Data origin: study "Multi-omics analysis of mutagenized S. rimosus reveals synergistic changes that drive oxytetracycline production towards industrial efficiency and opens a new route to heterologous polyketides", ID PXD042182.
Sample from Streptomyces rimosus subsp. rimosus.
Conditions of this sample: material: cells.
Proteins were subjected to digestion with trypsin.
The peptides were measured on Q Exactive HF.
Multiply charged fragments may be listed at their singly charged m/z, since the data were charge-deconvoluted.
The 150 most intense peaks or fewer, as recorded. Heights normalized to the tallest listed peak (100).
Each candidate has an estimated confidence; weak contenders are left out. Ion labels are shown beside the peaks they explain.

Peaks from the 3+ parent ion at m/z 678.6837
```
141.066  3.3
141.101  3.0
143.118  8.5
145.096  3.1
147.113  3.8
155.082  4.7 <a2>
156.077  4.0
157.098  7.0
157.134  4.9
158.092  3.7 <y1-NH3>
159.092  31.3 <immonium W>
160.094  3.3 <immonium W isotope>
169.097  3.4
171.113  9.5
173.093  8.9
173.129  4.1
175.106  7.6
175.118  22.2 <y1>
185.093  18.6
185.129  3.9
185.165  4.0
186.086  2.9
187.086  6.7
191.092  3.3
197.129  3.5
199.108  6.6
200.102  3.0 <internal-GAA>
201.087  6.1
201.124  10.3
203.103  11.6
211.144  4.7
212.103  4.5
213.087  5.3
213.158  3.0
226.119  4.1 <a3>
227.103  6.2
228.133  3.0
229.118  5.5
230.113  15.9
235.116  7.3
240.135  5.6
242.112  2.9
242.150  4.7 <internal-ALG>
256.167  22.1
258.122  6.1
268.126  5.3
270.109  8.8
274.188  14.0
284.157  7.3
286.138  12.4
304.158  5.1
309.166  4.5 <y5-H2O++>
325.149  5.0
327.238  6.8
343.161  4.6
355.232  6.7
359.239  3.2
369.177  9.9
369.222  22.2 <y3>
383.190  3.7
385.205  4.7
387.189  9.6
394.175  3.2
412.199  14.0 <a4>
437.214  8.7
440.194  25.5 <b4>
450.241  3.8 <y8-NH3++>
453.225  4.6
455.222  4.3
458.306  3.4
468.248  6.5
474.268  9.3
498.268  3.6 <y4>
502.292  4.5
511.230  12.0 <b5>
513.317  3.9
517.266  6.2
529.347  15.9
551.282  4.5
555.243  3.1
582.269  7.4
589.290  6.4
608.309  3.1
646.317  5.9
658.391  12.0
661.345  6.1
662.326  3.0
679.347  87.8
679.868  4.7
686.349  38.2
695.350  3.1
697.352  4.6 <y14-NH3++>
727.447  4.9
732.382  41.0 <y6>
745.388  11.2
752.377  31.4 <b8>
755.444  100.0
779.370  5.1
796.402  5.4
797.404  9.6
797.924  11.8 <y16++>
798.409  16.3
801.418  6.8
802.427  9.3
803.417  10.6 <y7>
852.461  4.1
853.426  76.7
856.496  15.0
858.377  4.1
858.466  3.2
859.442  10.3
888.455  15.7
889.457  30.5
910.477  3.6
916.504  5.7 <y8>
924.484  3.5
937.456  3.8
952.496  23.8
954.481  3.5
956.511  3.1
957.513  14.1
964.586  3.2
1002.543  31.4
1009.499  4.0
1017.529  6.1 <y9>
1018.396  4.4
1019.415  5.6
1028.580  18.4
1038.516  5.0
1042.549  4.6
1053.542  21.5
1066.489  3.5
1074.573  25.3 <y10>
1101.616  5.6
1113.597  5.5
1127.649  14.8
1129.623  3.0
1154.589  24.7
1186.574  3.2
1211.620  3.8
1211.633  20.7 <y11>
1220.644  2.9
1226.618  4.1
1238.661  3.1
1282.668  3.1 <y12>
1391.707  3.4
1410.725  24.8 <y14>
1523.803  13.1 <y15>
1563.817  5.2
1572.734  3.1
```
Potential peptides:
  (-17.03)-QAAWALGAAHGTLAPHEPPR (99%)
Calculated monoisotopic mass: 2033.0231 Da
Precursor mass error: +3.0 ppm
Matched intensity: 24%
Bond coverage: 13 of 19
Protein match: Xylulose kinase (xylB3, A0ABY3Z861)
Residues: 419-438
Species: Streptomyces rimosus
Precursor neutral mass: 2033.029 Da
Order not shown by the fragments: Q1-W4, G7-A8, P15-H16